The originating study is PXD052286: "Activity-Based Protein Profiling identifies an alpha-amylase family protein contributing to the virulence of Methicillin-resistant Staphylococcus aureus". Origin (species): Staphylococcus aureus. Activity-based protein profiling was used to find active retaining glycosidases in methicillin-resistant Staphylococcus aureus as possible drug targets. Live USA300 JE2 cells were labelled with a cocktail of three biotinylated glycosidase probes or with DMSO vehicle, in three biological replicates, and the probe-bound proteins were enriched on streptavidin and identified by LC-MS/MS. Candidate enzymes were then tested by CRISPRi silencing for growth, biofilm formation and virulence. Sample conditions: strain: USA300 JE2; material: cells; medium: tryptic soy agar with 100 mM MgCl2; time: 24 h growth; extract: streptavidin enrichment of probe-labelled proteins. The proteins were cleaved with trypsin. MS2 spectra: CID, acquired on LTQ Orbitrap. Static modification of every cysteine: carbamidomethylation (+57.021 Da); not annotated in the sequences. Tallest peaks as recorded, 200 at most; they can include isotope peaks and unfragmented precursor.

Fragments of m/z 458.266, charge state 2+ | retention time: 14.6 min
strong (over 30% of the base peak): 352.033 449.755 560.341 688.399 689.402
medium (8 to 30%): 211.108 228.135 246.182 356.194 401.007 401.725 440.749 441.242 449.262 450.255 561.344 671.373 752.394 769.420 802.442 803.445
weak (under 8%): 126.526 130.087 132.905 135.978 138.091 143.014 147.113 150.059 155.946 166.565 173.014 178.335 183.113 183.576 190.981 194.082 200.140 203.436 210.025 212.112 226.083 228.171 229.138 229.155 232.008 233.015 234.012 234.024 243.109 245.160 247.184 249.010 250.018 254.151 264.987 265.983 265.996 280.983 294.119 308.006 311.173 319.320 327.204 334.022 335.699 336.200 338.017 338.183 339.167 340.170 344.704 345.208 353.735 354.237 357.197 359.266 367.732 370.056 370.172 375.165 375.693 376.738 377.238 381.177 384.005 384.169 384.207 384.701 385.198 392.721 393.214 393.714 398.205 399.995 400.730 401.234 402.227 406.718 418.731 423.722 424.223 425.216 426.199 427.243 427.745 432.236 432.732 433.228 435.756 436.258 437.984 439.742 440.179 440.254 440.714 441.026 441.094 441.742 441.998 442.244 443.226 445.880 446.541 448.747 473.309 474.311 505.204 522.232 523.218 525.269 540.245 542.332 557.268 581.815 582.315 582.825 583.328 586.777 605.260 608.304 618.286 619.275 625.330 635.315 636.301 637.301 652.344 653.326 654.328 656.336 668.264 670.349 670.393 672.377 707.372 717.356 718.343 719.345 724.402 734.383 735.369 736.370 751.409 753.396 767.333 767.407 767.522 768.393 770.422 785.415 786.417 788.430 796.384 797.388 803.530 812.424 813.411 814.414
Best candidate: LNQSNLVK
Conf.: 0.99
Formula: C39H70N12O13 | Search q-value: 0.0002 | Protein: Phosphoribosylamine--glycine ligase (purD, P65895) | Position in protein: 19-26
Identified fragments:
  130.09 y1-17
  147.11 y1
  200.14 a2
  211.11 b2-17
  212.11 b2-17 13C
  228.14 b2
  228.17 y2-18
  229.14 b2 13C
  229.16 y2-17
  243.11 internal NQ
  246.18 y2
  247.18 y2 13C
  327.20 internal NLV
  335.70 y6-18^2
  336.20 y6-18^2 13C
  338.18 b3-18
  339.17 b3-17
  340.17 b3-17 13C
  344.70 y6^2
  345.21 y6^2 13C
  356.19 b3
  357.20 b3 13C
  359.27 y3
  392.72 y7-18^2
  393.21 y7-17^2
  393.71 y7-17^2 13C
  401.73 y7^2
  402.23 y7^2 13C
  425.22 b4-18
  426.20 b4-17
  443.23 b4
  449.26 p-18^2
  449.76 p-17^2
  450.26 p-17^2 13C
  473.31 y4
  474.31 y4 13C
  540.25 b5-17
  542.33 y5-18
  557.27 b5
  560.34 y5
  561.34 y5 13C
  652.34 b6-18
  653.33 b6-17
  654.33 b6-17 13C
  670.35 b6
  670.39 y6-18
  671.37 y6-17
  672.38 y6-17 13C
  688.40 y6
  689.40 y6 13C
  751.41 b7-18
  752.39 b7-17
  753.40 b7-17 13C
  769.42 b7
  770.42 b7 13C
  785.42 y7-17
  786.42 y7-17 13C
  802.44 y7
  803.45 y7 13C